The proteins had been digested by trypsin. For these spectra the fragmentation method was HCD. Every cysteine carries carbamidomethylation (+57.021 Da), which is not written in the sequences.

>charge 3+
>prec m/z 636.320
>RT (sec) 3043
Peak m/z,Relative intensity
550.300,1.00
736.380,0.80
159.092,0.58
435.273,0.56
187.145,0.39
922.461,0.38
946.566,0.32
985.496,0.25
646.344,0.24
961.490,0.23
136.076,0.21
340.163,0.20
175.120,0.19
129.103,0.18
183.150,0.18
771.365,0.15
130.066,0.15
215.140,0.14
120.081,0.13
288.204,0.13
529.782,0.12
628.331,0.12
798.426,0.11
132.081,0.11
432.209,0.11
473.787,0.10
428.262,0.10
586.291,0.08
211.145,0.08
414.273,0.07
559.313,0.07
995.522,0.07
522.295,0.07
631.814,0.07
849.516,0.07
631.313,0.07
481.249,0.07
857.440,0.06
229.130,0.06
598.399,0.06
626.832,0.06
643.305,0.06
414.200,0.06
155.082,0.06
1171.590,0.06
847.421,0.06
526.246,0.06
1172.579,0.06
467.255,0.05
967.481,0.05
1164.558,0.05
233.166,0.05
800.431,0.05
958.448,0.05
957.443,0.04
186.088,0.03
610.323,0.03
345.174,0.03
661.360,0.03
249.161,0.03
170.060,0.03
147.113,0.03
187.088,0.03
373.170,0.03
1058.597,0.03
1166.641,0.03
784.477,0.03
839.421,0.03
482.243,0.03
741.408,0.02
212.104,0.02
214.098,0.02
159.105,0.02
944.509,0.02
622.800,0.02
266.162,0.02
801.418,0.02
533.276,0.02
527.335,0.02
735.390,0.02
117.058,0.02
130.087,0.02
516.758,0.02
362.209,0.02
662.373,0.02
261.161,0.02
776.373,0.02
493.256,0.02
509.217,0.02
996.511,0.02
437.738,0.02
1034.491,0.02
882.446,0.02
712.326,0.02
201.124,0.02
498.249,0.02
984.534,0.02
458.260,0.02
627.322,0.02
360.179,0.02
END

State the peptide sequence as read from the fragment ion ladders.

Precursor m/z 636.320, charge 3+, neutral mass 1905.938 Da.

Take water plus a proton (19.018) as the start and read the y series from the C-terminus:
y1 175.120: +156.102 = R
y2 288.204: +113.084 = L/I
y3 435.273: +147.069 = F
y4 550.300: +115.027 = a gap consistent with D
y5 736.380: +186.080 = W
y6 922.461: +186.081 = W
y ion 1164.558: +242.097 = a gap that may be N + Q (this step gives no order)
The last y ion falls 742.39 short of MH+, which corresponds to residues left unassigned

From the N-terminus, the b series, with one proton (1.007) as its origin:
b2 215.140: +214.133 = a gap that may be L/I + T (this step gives no order)
b4 458.260: +243.120 = a gap that may be D + K, or G + W, or R + S (this step gives no order)
b5 559.313: +101.053 = T
b6 646.344: +87.031 = S
b ion 857.440: +211.096 = a gap that may be N + P (this step gives no order)
b ion 985.496: +128.056 = Q

b 646.344 plus y 1164.558 differs from the neutral mass plus two protons by 97.05 = P
b 857.440 plus y 1164.558 differs from the neutral mass plus two protons by 114.05 = a gap consistent with N, or G + G

So far the sequence reads [214.133 Da][243.120 Da]TSP[114.05 Da]QWW[115.027 Da]FLR, with masses in place of the unread parts. L stands for leucine or isoleucine, which have the same mass.

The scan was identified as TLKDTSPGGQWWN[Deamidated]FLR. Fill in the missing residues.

TL accounts for the 214.133 gap (calc. 214.132).
KD accounts for the 243.120 gap (calc. 243.122).
GG accounts for the 114.05 gap (calc. 114.043).
N[Deamidated] accounts for the 115.027 gap (calc. 115.027).
Calculated mass 1905.937 Da; observed 1905.938 Da.

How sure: confident
What each peak is: y1 at 175.120, y2 at 288.204, y3 at 435.273, y4 at 550.300, y5 at 736.380, y6 at 922.461, y9 at 1164.558, y10²⁺ at 631.313, b2 at 215.140, b4 at 458.260, b5 at 559.313, b6 at 646.344, b9 at 857.440, b10 at 985.496, b10²⁺ at 493.256, b11²⁺ at 586.291, y4-NH3 at 533.276, y5-NH3²⁺ at 360.179, y10-NH3²⁺ at 622.800, b6-H2O at 628.331, b10-H2O at 967.481, a2 at 187.145, PG internal at 155.082, GQ internal at 186.088, PGG internal at 212.104, FL-CO internal at 233.166, FL internal at 261.161, PGGQ internal at 340.163, WW-CO internal at 345.174, WW internal at 373.170, KDTS internal at 432.209, PGGQW internal at 526.246, PGGQWW internal at 712.326, immonium F at 120.081, immonium W at 159.092, y10²⁺ M+1 at 631.814